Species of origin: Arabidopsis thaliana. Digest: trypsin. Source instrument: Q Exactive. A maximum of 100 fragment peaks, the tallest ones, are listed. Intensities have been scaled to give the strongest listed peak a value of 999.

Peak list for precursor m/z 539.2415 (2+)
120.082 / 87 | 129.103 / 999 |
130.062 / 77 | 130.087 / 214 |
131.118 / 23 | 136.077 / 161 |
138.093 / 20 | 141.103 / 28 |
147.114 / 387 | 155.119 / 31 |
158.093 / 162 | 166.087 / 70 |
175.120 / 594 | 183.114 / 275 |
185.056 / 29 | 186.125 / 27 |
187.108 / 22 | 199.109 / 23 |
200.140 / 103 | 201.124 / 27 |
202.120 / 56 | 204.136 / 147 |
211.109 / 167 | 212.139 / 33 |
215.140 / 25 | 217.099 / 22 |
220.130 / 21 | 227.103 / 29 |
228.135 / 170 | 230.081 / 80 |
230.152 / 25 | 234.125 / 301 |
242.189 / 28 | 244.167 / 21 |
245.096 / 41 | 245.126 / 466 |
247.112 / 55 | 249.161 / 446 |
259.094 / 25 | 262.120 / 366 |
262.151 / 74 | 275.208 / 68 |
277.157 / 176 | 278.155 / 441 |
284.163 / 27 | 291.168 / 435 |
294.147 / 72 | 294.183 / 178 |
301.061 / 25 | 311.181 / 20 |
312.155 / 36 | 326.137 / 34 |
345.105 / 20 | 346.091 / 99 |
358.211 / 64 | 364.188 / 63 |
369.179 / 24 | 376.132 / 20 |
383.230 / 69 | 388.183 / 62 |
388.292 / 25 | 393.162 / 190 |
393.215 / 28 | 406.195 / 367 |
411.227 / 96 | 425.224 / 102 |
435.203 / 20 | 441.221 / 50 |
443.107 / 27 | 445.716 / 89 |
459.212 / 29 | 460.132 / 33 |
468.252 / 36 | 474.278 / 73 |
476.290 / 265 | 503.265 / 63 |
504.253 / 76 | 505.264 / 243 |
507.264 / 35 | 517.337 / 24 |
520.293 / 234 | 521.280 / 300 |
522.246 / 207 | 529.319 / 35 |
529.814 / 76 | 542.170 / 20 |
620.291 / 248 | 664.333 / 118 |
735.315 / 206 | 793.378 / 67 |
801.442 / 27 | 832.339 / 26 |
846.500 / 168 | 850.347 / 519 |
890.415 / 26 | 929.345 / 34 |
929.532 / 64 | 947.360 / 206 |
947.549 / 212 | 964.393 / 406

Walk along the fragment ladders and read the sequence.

Precursor at m/z 539.2415 and 2+, hence neutral mass 1076.468 Da.

Beginning at water plus a proton (19.018), read the y ions from the C-terminus:
y1 147.114: +128.096 = K
y2 204.136: +57.022 = G
y3 291.168: +87.032 = S
y4 406.195: +115.027 = D
y5 505.264: +99.069 = V
y6 620.291: +115.027 = D
y7 735.315: +115.024 = D
y8 850.347: +115.032 = D
y9 964.393: +114.046 = N
Delta (MH+ - last y): 113.08 = L/I

Calculated mass 1076.462 Da; matched peptide LNDDDVDSGK. Note that the steps do not separate L from I.

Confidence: very strong, 99%
Explained peaks:
y1-18: 129.103
y1-17: 130.087
y1: 147.114
y2-18: 186.125
y2-17: 187.108
a2: 200.140
y2: 204.136
b2-17: 211.109
b2: 228.135
y3: 291.168
b3-17: 326.137
int(NDD): 345.105
int(DDD): 346.091
y4-18: 388.183
y4: 406.195
int(NDDD): 460.132
y5: 505.264
y6: 620.291
y7: 735.315
y8-18: 832.339
y8: 850.347
y9-17: 947.360
y9: 964.393